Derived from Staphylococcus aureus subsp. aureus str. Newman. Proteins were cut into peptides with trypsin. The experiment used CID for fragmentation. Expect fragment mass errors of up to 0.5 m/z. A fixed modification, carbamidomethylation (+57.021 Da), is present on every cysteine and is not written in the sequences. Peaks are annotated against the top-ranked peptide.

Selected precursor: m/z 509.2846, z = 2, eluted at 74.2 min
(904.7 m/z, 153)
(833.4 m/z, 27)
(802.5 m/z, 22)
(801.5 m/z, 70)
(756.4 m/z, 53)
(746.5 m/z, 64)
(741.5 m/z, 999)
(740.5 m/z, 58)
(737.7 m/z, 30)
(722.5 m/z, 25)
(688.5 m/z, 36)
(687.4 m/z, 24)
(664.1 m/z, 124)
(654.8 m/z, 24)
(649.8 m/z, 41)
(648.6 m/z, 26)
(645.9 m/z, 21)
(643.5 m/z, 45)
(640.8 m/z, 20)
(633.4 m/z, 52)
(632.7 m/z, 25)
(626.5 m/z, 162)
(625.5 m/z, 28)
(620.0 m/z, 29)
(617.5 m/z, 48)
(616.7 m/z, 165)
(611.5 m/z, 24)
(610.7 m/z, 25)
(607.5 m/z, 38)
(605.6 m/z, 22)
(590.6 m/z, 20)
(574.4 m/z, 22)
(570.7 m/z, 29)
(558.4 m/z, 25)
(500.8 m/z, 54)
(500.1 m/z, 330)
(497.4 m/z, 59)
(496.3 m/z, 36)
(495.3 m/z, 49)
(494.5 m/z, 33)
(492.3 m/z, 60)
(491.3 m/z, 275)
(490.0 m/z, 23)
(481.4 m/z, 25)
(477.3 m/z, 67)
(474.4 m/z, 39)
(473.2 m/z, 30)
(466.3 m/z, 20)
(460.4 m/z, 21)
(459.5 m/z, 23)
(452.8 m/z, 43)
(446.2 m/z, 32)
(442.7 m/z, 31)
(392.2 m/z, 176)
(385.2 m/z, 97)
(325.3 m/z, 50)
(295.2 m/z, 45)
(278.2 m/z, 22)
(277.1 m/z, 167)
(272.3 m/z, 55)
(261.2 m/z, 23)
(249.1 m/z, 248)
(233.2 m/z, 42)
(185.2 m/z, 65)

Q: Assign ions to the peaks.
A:
- y1, 185.2
- y2, 272.3
- y3, 385.2
- y5, 626.5
- y6, 741.5
- y7, 904.7
- b2, 277.1
- b3, 392.2
- b5, 633.4
- b6, 746.5
- y4-H2O, 495.3
- a2, 249.1
- prec-H2O++, 500.1

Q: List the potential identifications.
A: IYDLQLSR[Label:13C(6)15N(4)]
Conf.: 0.99
Also possible: none found

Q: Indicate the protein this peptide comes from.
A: TelA-like protein SAV1406 (SAV1406, P60107), residues 224 to 231.